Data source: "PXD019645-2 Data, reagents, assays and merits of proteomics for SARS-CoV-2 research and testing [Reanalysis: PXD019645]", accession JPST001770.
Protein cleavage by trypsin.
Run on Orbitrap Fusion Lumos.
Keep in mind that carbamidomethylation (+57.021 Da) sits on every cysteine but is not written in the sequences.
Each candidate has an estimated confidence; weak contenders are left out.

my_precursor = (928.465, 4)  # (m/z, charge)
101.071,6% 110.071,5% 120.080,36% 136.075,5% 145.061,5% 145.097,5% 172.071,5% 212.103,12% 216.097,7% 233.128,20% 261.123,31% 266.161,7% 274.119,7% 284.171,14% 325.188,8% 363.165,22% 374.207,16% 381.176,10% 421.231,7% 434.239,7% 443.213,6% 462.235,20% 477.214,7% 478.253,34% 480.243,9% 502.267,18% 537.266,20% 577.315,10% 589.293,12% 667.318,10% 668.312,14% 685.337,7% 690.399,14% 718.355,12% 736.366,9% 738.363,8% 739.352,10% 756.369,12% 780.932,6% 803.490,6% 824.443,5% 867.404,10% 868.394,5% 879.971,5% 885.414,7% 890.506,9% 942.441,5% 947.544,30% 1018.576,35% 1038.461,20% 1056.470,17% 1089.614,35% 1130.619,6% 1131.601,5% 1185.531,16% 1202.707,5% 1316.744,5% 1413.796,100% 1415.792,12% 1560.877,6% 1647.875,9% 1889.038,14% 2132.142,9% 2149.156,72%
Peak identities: 284.171 = y2, 421.231 = y3, 478.253 = y4, 577.315 = y5, 690.399 = y6, 803.490 = y7, 890.506 = y8, 947.544 = y9, 1018.576 = y10, 1089.614 = y11, 1202.707 = y12, 1316.744 = y13, 1413.796 = y14, 1560.877 = y15, 780.932 = y15²⁺, 1647.875 = y16, 824.443 = y16²⁺, 1889.038 = y18, 2149.156 = y20, 685.337 = b7, 756.369 = b8, 885.414 = b9, 942.441 = b10, 1056.470 = b11, 266.161 = y2-H2O, 879.971 = y17-NH3²⁺, 2132.142 = y20-NH3, 1130.619 = y21-NH3²⁺, 381.176 = b4-NH3, 480.243 = b5-NH3, 537.266 = b6-NH3, 667.318 = b7-H2O, 668.312 = b7-NH3, 738.363 = b8-H2O, 739.352 = b8-NH3, 867.404 = b9-H2O, 868.394 = b9-NH3, 1038.461 = b11-H2O, 1185.531 = b12-H2O, 101.071 = a1, 145.061 = internal-SG, 172.071 = internal-GN, 212.103 = internal-PN, 216.097 = internal-SQ, 233.128 = internal-PY-CO, 261.123 = internal-PY, 325.188 = internal-PNL, 363.165 = internal-QSF, 374.207 = internal-PYL, 502.267 = internal-QPYL, 736.366 = internal-PYLQSF, 110.071 = imm(H), 120.080 = imm(F), 136.075 = imm(Y)
Best candidate: QPATVGMAEGNFSGSQPYLQSFPNLAAGSLLVGHHK [99%]
Modified residues: none
Share of listed intensity explained: 90%
Bonds covered: 22 of 35
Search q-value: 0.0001
Measured neutral mass: 3709.831 Da